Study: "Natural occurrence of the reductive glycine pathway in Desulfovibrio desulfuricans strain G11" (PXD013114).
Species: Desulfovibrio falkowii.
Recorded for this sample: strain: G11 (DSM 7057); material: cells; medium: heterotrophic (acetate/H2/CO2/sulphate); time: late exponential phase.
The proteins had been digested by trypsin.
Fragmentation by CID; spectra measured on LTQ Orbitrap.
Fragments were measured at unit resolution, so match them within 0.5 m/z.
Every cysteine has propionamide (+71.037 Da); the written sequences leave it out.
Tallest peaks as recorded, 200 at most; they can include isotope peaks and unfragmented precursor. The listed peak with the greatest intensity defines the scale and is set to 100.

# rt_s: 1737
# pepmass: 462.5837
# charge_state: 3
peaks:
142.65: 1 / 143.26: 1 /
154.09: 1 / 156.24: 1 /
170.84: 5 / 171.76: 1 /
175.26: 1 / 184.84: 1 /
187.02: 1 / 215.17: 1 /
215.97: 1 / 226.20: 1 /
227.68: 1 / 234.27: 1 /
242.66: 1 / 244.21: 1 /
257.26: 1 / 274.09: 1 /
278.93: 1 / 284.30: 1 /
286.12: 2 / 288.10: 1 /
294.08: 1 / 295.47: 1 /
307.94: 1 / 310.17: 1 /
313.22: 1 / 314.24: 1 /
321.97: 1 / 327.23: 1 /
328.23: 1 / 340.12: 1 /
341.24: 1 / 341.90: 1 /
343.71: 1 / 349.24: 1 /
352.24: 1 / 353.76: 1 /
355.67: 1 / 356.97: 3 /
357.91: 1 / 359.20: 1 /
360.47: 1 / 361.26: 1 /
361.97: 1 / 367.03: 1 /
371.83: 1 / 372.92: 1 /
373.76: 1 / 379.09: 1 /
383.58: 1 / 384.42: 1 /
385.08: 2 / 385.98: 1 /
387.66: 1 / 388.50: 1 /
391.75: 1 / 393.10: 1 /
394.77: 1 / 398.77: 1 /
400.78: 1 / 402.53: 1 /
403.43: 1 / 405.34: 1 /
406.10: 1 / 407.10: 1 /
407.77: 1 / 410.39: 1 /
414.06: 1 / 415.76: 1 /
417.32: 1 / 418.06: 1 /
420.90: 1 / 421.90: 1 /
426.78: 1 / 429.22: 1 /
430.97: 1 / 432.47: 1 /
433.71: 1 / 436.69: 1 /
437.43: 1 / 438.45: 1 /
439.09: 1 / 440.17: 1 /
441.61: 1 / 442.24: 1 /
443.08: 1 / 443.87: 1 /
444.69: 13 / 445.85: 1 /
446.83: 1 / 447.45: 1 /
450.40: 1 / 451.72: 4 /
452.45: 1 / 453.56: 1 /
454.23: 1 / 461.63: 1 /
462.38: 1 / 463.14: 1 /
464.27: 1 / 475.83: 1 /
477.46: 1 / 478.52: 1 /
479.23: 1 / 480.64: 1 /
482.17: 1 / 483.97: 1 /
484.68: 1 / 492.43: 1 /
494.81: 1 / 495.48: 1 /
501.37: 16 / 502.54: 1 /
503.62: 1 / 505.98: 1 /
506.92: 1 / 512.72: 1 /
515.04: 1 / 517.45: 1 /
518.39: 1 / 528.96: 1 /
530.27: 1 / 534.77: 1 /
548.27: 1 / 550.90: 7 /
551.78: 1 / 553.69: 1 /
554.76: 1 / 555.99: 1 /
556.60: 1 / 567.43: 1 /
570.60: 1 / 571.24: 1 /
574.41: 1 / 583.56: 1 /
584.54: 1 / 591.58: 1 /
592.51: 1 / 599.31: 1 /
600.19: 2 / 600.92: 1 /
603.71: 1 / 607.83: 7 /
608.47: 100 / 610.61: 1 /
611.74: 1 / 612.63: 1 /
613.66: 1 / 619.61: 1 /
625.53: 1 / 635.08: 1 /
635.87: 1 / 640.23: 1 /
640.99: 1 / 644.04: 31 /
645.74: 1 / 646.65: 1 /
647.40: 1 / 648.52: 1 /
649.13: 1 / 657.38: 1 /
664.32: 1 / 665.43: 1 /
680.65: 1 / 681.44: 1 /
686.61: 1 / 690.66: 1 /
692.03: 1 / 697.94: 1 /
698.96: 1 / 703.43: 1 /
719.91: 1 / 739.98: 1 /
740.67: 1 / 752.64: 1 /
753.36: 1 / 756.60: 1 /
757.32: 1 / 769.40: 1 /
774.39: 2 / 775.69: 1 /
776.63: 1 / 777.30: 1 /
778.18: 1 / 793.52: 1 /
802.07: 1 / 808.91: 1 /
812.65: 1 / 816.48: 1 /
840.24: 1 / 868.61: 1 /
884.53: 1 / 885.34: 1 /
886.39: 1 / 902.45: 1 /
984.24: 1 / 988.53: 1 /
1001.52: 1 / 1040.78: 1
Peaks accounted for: y11++ 608.47; y12++ 644.04; y9++ 501.37; y10++ 550.90; b2 170.84; y8++ 451.72; y7 774.39
Interpretation: VADVVQAEGDKVR (near certain, 99%)
Mods: none
Chemical formula: C58H100N18O21
From protein: FAD-dependent oxidoreductase (Defa_00580, A0ABQ0E4D7)
Measured neutral mass: 1384.729 Da
Residues the ladder does not order: A7-R13